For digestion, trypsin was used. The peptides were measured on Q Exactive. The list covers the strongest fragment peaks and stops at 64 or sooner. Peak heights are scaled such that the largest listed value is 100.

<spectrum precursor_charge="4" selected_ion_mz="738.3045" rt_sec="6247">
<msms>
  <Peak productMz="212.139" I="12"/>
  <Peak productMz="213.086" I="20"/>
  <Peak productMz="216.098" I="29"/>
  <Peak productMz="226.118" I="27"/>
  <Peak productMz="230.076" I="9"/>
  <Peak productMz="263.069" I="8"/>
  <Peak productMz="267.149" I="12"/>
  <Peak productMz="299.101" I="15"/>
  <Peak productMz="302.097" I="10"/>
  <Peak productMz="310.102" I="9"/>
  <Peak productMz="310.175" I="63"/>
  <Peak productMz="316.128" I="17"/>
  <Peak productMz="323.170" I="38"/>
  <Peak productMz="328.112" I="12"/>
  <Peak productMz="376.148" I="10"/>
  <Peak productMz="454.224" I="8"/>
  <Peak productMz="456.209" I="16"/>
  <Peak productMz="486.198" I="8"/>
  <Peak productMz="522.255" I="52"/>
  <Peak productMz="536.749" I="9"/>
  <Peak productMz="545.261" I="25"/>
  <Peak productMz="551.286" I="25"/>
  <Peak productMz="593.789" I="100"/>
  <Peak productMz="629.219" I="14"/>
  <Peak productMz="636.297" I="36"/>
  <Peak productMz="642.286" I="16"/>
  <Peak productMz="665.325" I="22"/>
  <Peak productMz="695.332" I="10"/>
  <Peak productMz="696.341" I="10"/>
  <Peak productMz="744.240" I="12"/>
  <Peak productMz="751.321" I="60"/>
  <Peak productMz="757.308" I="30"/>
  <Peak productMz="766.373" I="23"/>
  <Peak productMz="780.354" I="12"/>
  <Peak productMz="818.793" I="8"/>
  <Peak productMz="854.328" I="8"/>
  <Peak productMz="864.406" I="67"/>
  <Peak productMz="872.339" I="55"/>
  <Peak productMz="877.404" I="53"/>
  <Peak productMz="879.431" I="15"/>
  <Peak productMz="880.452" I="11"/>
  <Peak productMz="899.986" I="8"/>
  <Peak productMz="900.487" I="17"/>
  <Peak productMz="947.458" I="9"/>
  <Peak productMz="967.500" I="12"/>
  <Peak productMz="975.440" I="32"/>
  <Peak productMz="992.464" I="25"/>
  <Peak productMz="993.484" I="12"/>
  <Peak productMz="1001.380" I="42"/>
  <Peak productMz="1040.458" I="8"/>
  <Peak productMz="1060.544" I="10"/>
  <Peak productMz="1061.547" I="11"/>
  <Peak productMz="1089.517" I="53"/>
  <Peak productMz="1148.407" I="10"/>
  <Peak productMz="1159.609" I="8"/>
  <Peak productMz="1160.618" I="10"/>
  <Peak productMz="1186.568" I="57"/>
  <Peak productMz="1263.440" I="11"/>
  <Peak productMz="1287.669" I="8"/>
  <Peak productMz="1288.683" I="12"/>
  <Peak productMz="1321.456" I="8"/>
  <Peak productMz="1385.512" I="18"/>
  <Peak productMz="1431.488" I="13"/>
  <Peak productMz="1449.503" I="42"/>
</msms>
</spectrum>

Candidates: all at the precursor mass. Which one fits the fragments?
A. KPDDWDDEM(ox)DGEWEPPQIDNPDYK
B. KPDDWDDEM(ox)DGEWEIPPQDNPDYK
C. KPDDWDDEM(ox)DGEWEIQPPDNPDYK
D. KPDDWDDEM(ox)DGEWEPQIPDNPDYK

KPDDWDDEM(ox)DGEWEPPQIDNPDYK, candidate A.

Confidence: high, 99%
Annotated peaks: y(10)++ = 593.79, y(7) = 864.41, y(2) = 310.18, y(6) = 751.32, y(10) = 1186.57, b(7) = 872.34, y(9) = 1089.52, y(4) = 522.26, b(12) = 1449.50, b(8) = 1001.38, b(3)-H2O = 323.17, y(5) = 636.30, y(8)-NH3 = 975.44, b(6) = 757.31, int PQ = 226.12, y(9)++ = 545.26, y(8) = 992.46, int PPQIDN = 665.33, int PD = 213.09, b(12)-CH4SO = 1385.51, int EW = 316.13, b(5) = 642.29, b(4) = 456.21, int PDDWD = 629.22, b(12)-H2O = 1431.49, int PDD = 328.11, int PDDWDD = 744.24, b(10) = 1263.44, int DGE = 302.10, b(9) = 1148.41, int PDY = 376.15, y(9)-NH3++ = 536.75, int DN = 230.08, int PQID = 454.22, b(7)-H2O = 854.33, int M(ox)D = 263.07